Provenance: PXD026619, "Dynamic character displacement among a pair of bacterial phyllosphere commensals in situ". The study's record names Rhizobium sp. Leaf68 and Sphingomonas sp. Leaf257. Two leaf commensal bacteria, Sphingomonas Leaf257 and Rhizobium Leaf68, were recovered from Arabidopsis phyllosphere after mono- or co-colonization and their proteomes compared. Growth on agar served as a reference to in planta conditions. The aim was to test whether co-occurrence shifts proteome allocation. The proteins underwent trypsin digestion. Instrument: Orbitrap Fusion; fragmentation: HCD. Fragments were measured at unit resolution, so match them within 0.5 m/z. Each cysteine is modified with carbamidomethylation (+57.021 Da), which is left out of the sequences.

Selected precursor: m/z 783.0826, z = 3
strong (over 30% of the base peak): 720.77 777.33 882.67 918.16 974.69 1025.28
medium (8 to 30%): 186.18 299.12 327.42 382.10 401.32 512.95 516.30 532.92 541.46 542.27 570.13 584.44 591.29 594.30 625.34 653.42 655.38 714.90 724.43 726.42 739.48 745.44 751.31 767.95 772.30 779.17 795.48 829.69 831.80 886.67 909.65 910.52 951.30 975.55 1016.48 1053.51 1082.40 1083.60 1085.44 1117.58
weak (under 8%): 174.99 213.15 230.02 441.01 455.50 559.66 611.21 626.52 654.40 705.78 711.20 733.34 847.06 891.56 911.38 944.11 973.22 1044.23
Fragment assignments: 401.32 (y3+ +LLR), 516.30 (y4+ +D), 653.42 (y5+ +H), 327.42 (y5++), 724.43 (y6+ +A), 795.48 (y7+ +A), 910.52 (y8+ +D), 1082.40 (y10+ +GD), 591.29 (y11++ +V), 882.67 (y16++), 918.16 (y17++ +A), 974.69 (y18++ +L), 1025.28 (y19++ +T), 726.42 (y20+++ +Q), 1117.58 (y21++ +G), 299.12 (b3+ +LGQ), 1053.51 (b10+), 767.95 (b15-H2O++), 654.40 (y5+ isotope), 911.38 (y8+ isotope)
Proposed sequence: LGQTLATRPDLVGDDAAHDLLR
Estimated confidence: very strong
Mods: none
Elemental formula: C100H167N31O34
Precursor error: -1.4 ppm
Bonds covered: 15 of 21
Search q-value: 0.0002
Protein match: 2-polyprenylphenol 6-hydroxylase (ubiB, A0ABU5LPB3)
Order not shown by the fragments: T7-D10, G13-D14, L20-R22